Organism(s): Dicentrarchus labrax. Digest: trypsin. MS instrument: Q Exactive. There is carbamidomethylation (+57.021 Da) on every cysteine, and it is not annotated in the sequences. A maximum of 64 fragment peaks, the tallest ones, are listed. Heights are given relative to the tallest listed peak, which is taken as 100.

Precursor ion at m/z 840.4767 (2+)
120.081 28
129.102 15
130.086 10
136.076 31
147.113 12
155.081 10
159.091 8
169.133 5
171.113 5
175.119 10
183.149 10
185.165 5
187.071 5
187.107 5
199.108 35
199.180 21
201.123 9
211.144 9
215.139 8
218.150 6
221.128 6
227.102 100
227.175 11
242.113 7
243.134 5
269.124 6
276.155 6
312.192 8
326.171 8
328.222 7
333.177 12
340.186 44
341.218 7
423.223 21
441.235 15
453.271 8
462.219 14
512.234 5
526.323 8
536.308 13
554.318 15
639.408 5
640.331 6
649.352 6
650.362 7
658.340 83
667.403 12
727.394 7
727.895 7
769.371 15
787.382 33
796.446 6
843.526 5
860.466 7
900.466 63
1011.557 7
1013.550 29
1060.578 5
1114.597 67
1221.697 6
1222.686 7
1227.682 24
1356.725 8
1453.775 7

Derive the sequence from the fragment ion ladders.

Charge 2+ and m/z 840.4767 put the neutral mass of the precursor at 1678.939 Da.

y-ion ladder, read starting at the C-terminus, from H2O plus a proton (19.018):
y1 147.113: +128.095 = K
y2 276.155: +129.042 = E
y3 333.177: +57.022 = G
y4 462.219: +129.042 = E
y6 658.340: +196.121 = perhaps P + V (order unknown)
y7 787.382: +129.042 = E
y8 900.466: +113.084 = L/I
y9 1013.550: +113.084 = L/I
y10 1114.597: +101.047 = T
y11 1227.682: +113.085 = L/I
y12 1356.725: +129.043 = E
y13 1453.775: +97.050 = P
Subtract the last y ion from the whole peptide (MH+): 226.17 = tentatively L/I + L/I

The b series goes from the N-terminus, and its starting value is a proton (1.007):
b2 227.175: +226.168 = tentatively L/I + L/I
b4 453.271: +226.096 = perhaps E + P (order unknown)
b6 667.403: +214.132 = perhaps L/I + T (order unknown)

That gives (226.168 Da)PELTLLE(196.121 Da)EGEK; these steps do not settle the rest. L stands for leucine or isoleucine, which have the same mass.

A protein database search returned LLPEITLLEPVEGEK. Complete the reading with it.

226.168 Da is LL, whose residues add up to 226.168.
196.121 Da is PV, whose residues add up to 196.121.
Its calculated mass is 1678.939 Da, and the precursor gives 1678.939.

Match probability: 0.99
Labelled peaks: 129.10 = y1-H2O | 130.09 = y1-NH3 | 147.11 = y1 | 183.15 = int LP-CO | 187.07 = int EG | 199.11 = int PE-CO | 199.18 = a2 | 211.14 = int LP | 215.14 = int IT | 227.10 = int PE | 227.18 = b2 | 243.13 = int EI | 276.16 = y2 | 326.17 = int EPV | 328.22 = int ITL | 333.18 = y3 | 340.19 = int LPE | 441.24 = int PEIT | 453.27 = b4 | 462.22 = y4 | 512.23 = int PVEGE | 554.32 = int PEITL | 639.41 = a6 | 640.33 = y6-H2O | 658.34 = y6 | 667.40 = b6 | 727.39 = y13²⁺ | 727.90 = y13²⁺ M+1 | 769.37 = y7-H2O | 787.38 = y7 | 900.47 = y8 | 1013.55 = y9 | 1114.60 = y10 | 1227.68 = y11 | 1356.73 = y12 | 1453.78 = y13